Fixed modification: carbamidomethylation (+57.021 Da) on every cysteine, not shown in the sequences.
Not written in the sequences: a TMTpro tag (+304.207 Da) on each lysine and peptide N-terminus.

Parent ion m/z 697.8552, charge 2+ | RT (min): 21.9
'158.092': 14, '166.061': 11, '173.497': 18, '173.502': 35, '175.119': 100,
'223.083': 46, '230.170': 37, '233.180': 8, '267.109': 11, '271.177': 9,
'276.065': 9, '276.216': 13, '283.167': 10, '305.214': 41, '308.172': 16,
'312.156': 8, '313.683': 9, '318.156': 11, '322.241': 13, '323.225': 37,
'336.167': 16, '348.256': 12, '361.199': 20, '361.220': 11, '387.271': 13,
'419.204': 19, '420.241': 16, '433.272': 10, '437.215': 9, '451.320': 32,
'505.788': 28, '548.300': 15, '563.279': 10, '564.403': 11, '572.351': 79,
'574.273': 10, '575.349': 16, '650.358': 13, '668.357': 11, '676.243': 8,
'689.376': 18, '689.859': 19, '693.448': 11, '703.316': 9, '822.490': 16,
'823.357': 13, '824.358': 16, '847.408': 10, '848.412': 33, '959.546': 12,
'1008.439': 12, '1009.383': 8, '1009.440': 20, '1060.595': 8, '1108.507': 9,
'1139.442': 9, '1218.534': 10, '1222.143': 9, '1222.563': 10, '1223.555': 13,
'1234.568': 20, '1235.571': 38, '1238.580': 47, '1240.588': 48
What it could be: {"QDCDANVLR": "95%"}
Mods: only the fixed ones
Precursor mass error: +1.0 ppm
Intensity explained: 26%
Cleavages seen: 5 of 8
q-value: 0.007
Observed mass: 1393.696 Da
Residues the ladder does not order: C3-D4, A5-N6, V7-L8
Labelled peaks:
| m/z | ion |
|---|---|
| 158.092 | y1-NH3 |
| 175.119 | y1 |
| 271.177 | y2-NH3 |
| 305.214 | intact tag |
| 387.271 | y3 |
| 433.272 | b1 |
| 548.300 | b2 |
| 572.351 | y5 |
| 823.357 | b4 |
| 847.408 | y7 |
| 1008.439 | b6 |

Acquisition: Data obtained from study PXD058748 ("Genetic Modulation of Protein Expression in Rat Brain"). organism=Rattus norvegicus. Experimental condition: material: whole brain. Protease used: trypsin. The instrument was Orbitrap Fusion, and the fragmentation method was HCD.